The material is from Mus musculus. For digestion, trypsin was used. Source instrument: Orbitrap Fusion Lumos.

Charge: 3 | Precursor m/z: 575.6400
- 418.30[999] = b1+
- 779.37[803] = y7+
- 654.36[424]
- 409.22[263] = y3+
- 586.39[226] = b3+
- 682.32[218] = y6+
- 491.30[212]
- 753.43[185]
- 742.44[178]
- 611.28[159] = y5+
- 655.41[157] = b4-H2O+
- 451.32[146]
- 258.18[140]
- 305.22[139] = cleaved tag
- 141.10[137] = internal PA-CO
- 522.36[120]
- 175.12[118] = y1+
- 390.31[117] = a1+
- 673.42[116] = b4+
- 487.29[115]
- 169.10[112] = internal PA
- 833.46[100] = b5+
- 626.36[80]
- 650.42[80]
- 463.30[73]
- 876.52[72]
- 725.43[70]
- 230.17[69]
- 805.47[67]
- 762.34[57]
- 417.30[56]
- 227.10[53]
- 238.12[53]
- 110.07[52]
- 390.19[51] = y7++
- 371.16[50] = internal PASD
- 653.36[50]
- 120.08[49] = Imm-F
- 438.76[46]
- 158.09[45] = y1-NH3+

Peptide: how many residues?
A total of 13 residues.

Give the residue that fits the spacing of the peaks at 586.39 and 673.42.
Gap: 87.03 | Match: serine (S) | Residue mass: 87.03

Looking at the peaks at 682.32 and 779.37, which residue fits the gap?
Delta = 97.05; match: proline (P) (residue mass 97.05).

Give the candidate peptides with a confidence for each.
(tmtpro)-LPASC(cam)LPASDSFR - 99%

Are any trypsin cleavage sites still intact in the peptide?
There are none.